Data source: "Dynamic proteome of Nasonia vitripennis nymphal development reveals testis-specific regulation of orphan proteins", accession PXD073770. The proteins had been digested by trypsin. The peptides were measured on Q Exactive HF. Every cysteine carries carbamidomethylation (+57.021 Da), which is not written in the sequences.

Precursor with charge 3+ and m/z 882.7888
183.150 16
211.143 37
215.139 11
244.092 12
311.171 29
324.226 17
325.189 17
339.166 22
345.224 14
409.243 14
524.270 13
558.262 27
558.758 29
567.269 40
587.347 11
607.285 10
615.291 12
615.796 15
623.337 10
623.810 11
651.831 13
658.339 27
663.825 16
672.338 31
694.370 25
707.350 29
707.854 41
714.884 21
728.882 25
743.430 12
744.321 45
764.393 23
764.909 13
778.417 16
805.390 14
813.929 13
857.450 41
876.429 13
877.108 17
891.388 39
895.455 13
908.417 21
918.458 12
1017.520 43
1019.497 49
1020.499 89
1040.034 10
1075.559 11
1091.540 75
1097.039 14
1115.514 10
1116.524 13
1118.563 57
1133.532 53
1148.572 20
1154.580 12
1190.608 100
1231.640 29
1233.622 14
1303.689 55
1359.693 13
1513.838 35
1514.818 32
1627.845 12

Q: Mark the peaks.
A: 409.243 y3 +YVK; 524.270 y4 +D; 623.337 y5 +V; 694.370 y6 +A; 857.450 y7 +Y; 1020.499 y8 +Y; 1091.540 y9 +A; 1190.608 y10 +V; 1303.689 y11 +I; 1513.838 y13 +PL; 1627.845 y14 +N; 558.262 b5; 615.291 b6 +G; 744.321 b7 +E; 891.388 b8 +F; 1019.497 b9 +K; 1133.532 b10 +N; 567.269 b10²⁺; 615.796 b11²⁺ +P; 672.338 b12²⁺ +L; 728.882 b13²⁺ +I; 778.417 b14²⁺ +V; 813.929 b15²⁺ +A; 895.455 b16²⁺ +Y; 1115.514 b10-H2O; 1116.524 b10-NH3; 558.758 b10-NH3²⁺; 607.285 b11-NH3²⁺; 663.825 b12-NH3²⁺; 877.108 parent-NH3³⁺; 183.150 internal-PL-CO; 211.143 internal-PL; 324.226 internal-PLI; 325.189 internal-NPL

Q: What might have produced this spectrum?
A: {"TRDNAGEFKNPLIVAYYAVDYVK": "secure"}

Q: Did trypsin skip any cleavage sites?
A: No cut occurred after R2 and K9, so the count is 2.